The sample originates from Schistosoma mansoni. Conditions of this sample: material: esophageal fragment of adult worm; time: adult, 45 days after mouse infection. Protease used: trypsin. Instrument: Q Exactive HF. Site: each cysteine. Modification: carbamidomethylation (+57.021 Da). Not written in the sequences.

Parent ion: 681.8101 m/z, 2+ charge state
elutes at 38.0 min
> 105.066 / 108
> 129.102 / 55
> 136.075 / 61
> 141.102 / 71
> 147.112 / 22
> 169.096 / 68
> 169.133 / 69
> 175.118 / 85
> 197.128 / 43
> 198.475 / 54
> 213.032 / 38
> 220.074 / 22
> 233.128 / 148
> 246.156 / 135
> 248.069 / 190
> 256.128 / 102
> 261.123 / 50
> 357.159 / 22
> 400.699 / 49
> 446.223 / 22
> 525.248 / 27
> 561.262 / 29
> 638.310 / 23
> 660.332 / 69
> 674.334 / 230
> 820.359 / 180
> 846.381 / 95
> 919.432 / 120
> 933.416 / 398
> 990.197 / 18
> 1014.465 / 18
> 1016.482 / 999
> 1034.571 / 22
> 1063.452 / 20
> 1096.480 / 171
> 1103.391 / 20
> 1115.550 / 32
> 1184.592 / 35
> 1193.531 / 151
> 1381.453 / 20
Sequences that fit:
  SCVPVCVEADAR | 99%
PTMs: only the fixed ones | Molecular formula: C54H91N17O20S2 | Precursor mass error: -0.8 ppm | Matched intensity: 49% | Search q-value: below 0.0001 | Protein: UPAR/Ly6 domain-containing protein (A0A3Q0KD07) | Protein positions: 71-82 | Stretches of unproven order: S1-C2, E8-D10
Fragment ions: [(169.133, "internal VP-CO"), (175.118, "y1"), (197.128, "internal VP"), (220.074, "a2"), (246.156, "y2"), (248.069, "b2"), (357.159, "internal CVP"), (525.248, "b5-H2O"), (561.262, "y5"), (660.332, "y6"), (820.359, "y7"), (919.432, "y8"), (1016.482, "y9"), (1115.550, "y10")]